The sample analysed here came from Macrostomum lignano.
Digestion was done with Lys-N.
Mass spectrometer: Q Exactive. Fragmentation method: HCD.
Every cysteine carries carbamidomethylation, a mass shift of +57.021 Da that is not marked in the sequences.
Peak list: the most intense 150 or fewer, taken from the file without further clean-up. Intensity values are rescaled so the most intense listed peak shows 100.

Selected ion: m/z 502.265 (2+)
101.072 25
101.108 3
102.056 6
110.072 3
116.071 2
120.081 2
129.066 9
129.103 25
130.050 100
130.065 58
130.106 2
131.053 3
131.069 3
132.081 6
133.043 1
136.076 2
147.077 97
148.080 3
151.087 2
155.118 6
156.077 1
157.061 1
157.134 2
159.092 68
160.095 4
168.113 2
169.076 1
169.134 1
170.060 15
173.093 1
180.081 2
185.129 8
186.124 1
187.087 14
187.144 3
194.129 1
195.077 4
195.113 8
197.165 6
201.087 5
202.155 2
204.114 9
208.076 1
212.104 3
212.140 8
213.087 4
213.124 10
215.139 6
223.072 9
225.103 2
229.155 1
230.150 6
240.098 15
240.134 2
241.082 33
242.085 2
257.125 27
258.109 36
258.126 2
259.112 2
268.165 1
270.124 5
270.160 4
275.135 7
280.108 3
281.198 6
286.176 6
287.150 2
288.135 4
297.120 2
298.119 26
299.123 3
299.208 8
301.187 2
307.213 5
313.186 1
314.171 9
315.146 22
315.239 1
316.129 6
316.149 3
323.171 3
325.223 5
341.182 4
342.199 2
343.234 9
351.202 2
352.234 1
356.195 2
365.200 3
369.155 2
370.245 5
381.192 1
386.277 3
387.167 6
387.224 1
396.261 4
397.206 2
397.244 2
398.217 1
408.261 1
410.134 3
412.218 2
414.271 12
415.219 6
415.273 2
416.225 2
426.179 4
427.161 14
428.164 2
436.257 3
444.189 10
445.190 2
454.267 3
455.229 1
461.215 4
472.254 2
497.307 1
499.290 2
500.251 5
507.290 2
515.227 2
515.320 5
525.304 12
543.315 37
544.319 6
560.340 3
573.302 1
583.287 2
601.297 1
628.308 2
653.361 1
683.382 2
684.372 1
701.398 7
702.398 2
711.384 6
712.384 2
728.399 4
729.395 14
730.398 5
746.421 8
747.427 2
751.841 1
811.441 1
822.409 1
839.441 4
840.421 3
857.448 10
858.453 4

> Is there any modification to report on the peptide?
No, none to report.

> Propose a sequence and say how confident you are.
KTLAEWQQ [99%]

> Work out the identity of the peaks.
147.077 (y1) | 275.135 (y2) | 461.215 (y3) | 230.150 (b2) | 343.234 (b3) | 414.271 (b4) | 543.315 (b5) | 729.395 (b6) | 365.200 (b6(2+)) | 857.448 (b7) | 129.066 (y1-H2O) | 130.050 (y1-NH3) | 257.125 (y2-H2O) | 258.109 (y2-NH3) | 444.189 (y3-NH3) | 212.140 (b2-H2O) | 213.124 (b2-NH3) | 325.223 (b3-H2O) | 396.261 (b4-H2O) | 397.244 (b4-NH3) | 525.304 (b5-H2O) | 711.384 (b6-H2O) | 356.195 (b6-H2O(2+)) | 839.441 (b7-H2O) | 840.421 (b7-NH3) | 101.108 (a1) | 202.155 (a2) | 315.239 (a3) | 386.277 (a4) | 515.320 (a5) | 701.398 (a6) | 157.134 (internal LA-CO) | 173.093 (internal AE-CO) | 185.129 (internal LA) | 187.144 (internal TL-CO) | 201.087 (internal AE) | 215.139 (internal TL) | 268.165 (internal TLA-H2O) | 286.176 (internal TLA) | 287.150 (internal WQ-CO) | 288.135 (internal EW-CO) | 298.119 (internal EW-H2O) | 314.171 (internal LAE) | 315.146 (internal WQ) | 316.129 (internal EW) | 369.155 (internal AEW-H2O) | 387.167 (internal AEW) | 415.219 (internal TLAE) | 500.251 (internal LAEW) | 515.227 (internal AEWQ) | 101.072 (imm. Q) | 102.056 (imm. E) | 159.092 (imm. W) | 131.053 (y1-NH3 13C) | 148.080 (y1 13C) | 160.095 (imm. W 13C) | 258.126 (y2-H2O 13C) | 259.112 (y2-NH3 13C) | 299.123 (internal EW-H2O 13C) | 316.149 (internal WQ 13C) | 415.273 (b4 13C) | 416.225 (internal TLAE 13C) | 445.190 (y3-NH3 13C) | 544.319 (b5 13C) | 702.398 (a6 13C) | 712.384 (b6-H2O 13C) | 730.398 (b6 13C) | 858.453 (b7 13C)

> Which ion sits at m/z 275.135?
What appears at m/z 275.135 is y2, namely the last 2 residues (QQ), charge 1+.

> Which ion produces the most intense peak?
What appears at m/z 130.050 is y1-NH3, namely the last residue (Q), charge 1+ after loss of ammonia.